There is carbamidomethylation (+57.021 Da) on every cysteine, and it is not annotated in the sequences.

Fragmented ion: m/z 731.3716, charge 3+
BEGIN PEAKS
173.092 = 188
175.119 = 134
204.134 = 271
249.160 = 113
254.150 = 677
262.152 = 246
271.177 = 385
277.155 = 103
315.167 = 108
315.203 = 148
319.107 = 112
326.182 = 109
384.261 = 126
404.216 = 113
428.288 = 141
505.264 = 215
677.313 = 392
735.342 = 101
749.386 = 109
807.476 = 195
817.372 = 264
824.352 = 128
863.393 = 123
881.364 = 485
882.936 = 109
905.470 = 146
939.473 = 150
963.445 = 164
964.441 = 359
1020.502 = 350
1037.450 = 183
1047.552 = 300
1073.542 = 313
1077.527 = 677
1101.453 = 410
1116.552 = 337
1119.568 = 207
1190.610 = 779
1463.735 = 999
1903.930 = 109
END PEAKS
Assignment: ATVILAHTIK(+43.01)GYGM(+15.99)GDTAEGK
Assignment confidence: 40%
Precursor neutral mass: 2191.093 Da
Peak identities: 173.092 b2; 204.134 y2; 254.150 b3-H2O; 315.167 y3-H2O; 404.216 y4; 505.264 y5; 677.313 y7; 735.342 y14-NH3++; 749.386 b14-H2O++; 807.476 b8; 817.372 y9-CH4SO; 824.352 y8; 881.364 y9; 1037.450 y11-CH4SO; 1101.453 y11; 1903.930 y18-NH3

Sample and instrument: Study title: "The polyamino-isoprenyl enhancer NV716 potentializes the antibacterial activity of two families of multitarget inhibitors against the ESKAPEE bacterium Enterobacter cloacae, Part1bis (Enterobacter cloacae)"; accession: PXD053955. The sample analysed here came from Enterobacter cloacae. Recorded for this sample: strain: ATCC 23355; material: cell lysate; extract: streptavidin enrichment of click-labelled proteins. Proteolysis was carried out with trypsin. MS used: Q Exactive Plus. Fragment peaks have been charge-reduced to 1+ wherever their charge could be determined.